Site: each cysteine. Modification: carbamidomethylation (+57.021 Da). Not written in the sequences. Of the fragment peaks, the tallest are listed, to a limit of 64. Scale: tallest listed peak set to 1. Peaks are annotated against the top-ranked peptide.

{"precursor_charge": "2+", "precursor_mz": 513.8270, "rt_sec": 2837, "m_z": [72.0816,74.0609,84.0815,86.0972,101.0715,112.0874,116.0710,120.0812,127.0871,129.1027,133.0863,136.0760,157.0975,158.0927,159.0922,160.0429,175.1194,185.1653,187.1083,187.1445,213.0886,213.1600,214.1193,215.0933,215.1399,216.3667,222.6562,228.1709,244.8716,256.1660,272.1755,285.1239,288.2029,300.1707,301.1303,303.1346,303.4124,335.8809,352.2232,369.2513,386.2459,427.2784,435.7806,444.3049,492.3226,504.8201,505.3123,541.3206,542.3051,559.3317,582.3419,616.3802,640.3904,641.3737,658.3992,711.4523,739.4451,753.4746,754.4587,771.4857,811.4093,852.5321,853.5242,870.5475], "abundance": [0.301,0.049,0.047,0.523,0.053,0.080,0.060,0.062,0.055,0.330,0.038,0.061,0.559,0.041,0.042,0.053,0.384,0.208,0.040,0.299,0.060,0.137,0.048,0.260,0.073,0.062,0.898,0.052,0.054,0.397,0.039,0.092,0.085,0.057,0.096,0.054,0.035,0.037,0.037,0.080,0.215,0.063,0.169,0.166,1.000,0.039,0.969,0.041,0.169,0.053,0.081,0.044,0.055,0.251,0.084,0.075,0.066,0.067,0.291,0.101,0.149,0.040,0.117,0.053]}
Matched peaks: y(1) (175.1194), y(2) (288.2029), y(3) (444.3049), y(4) (559.3317), y(5) (658.3992), y(6) (771.4857), y(6)(2+) (386.2459), y(7) (870.5475), y(7)(2+) (435.7806), b(1) (157.0975), b(2) (256.1660), b(3) (369.2513), b(6) (739.4451), b(7) (852.5321), y(1)-NH3 (158.0927), y(3)-NH3 (427.2784), y(4)-H2O (541.3206), y(4)-NH3 (542.3051), y(5)-H2O (640.3904), y(5)-NH3 (641.3737), y(6)-H2O (753.4746), y(6)-NH3 (754.4587), y(7)-NH3 (853.5242), a(1) (129.1027), a(2) (228.1709), a(6) (711.4523), precursor-H2O(2+) (504.8201), precursor-NH3(2+) (505.3123), int(VL-CO) (185.1653), int(VL) (213.1600), immonium V (72.0816), immonium L/I (86.0972), immonium R-NH3 (112.0874)
Candidates:
1) (carb)-LVLVDRLR (good, 90%)
Precursor mass error: +4.8 ppm
Intensity explained: 61%
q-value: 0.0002
Taxon: Candidatus Nitrospira

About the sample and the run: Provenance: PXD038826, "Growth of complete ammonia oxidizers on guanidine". Material from Candidatus Nitrospira inopinata was analysed. Proteolysis was carried out with trypsin. Acquired on Q Exactive HF with HCD.